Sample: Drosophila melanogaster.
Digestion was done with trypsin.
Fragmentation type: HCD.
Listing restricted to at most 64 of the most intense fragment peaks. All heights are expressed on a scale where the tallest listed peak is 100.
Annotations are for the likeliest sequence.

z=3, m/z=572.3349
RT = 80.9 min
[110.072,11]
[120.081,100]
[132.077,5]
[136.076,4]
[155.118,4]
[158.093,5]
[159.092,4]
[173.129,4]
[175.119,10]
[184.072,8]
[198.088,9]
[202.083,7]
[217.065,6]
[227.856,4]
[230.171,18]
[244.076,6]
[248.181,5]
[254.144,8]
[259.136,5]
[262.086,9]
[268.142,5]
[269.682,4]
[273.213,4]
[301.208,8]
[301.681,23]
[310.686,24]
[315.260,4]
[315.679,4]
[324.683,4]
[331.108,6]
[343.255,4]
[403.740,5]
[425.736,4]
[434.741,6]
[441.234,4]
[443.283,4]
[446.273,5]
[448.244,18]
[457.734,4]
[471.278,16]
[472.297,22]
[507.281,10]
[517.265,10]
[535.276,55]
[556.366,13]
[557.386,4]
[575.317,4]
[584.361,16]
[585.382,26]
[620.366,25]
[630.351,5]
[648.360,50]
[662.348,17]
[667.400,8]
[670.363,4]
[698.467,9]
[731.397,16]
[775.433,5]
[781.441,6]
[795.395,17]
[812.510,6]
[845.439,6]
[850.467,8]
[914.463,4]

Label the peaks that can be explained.
mz,ion
585.382,b3
472.297,b2
230.171,intact tag
662.348,y6
175.119,y1
698.467,b4
812.510,b5
446.273,y4
158.093,y1-NH3
775.433,y7
343.255,b1
557.386,a3
315.260,a1
575.317,y5

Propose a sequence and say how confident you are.
(tmt)-IELINQLSETGLR
Confidence: confident, 99%
Runners-up: none in contention

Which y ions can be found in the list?
y1, y4, y5, y6 and y7.

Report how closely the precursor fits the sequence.
The calculated m/z is 572.3349, so the error is 0.0 ppm.